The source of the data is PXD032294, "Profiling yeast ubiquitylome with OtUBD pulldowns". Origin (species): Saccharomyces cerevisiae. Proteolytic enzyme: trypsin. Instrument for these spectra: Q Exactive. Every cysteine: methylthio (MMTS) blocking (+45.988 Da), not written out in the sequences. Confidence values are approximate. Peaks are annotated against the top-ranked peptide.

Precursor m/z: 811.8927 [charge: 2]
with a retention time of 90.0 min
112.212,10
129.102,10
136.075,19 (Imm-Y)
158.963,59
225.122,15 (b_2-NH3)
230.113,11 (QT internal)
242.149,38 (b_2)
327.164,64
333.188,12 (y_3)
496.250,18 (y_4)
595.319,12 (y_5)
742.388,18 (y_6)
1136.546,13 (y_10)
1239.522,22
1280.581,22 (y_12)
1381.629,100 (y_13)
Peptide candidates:
1) IQTGSSGSYFVYGTR [0.99]
Mods: none
Chemical formula: C72H107N19O24
Intensity explained: 63%
Cleavages seen: 7 of 14
From protein: Phosphatidylinositol 4-kinase LSB6 (LSB6, P42951)
Measured neutral mass: 1621.771 Da